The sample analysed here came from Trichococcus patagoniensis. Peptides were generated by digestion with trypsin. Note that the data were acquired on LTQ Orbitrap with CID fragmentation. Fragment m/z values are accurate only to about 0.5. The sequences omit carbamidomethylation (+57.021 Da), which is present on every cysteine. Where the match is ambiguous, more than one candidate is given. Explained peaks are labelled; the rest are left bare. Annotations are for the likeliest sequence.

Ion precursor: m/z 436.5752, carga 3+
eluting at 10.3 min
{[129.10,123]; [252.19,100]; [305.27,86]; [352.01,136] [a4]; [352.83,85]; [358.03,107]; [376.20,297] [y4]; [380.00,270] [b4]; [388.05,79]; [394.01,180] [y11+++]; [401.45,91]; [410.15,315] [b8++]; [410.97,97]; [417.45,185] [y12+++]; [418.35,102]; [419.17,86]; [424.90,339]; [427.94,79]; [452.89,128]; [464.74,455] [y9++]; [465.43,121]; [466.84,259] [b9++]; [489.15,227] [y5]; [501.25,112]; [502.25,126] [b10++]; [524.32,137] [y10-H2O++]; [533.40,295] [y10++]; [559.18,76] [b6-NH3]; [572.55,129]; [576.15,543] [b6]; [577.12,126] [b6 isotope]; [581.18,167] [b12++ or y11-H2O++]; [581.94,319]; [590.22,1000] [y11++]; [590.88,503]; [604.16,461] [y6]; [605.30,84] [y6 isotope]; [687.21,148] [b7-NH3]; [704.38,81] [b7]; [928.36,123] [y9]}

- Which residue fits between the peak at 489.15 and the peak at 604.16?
  With a residue mass of 115.03, aspartate (D) matches the gap of 115.01.

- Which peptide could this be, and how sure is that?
  GANHPVKDLATGK [almost certain]

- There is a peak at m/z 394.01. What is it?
  What appears at m/z 394.01 is y11+++, namely the last 11 residues (NHPVKDLATGK), charge 3+.